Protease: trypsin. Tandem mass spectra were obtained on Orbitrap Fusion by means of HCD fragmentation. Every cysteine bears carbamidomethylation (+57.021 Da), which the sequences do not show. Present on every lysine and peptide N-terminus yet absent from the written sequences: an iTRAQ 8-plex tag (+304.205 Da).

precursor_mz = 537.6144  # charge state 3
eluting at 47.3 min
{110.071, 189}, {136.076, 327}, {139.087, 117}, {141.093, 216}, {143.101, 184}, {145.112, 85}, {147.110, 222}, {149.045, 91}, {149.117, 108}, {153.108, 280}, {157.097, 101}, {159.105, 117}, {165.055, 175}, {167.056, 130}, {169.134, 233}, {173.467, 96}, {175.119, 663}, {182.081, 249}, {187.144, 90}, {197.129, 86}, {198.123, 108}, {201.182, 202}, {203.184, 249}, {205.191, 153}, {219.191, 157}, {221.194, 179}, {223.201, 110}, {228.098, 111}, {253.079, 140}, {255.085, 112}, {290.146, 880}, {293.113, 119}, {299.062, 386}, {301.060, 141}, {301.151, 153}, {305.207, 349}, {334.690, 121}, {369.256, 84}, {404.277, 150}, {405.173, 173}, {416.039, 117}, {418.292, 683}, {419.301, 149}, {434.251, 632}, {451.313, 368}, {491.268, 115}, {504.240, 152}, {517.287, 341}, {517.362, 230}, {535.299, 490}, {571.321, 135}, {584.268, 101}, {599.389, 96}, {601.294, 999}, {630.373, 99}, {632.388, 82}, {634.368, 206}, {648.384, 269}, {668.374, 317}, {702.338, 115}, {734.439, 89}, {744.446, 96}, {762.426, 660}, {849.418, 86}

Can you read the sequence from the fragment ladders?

Neutral mass 1609.821 Da (precursor m/z 537.6144, 3+).

The y-ion series, read from the C-terminus, with a start of 19.018 (water plus a proton):
y1 175.119: +156.101 = R
y2 290.146: +115.027 = D
y3 405.173: +115.027 = D
y4 504.240: +99.067 = V
y5 601.294: +97.054 = P
y6 702.338: +101.044 = T
y7 849.418: +147.080 = F
Subtracting the last y ion from MH+: 761.41 = an unassigned stretch

b ions in order from the N-terminus, measured from a proton (1.007):
b1 434.251: +433.244 = E with the terminal +304.21
b2 535.299: +101.048 = T
b3 648.384: +113.085 = L/I
b4 762.426: +114.042 = N

The peptide assignment is ETLNFTPVDDR, for which the calculated mass is 1609.825 Da. The ladders do not distinguish L from I.

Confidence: almost certain
Peak identities: y1 (175.12), y2 (290.15), y3 (405.17), y4 (504.24), y5 (601.29), y5++ (301.15), y6 (702.34), y7 (849.42), b1 (434.25), b2 (535.30), b3 (648.38), b4 (762.43), y5-NH3 (584.27), b2-H2O (517.29), b3-H2O (630.37), a4 (734.44), PV-CO internal (169.13), PV internal (197.13)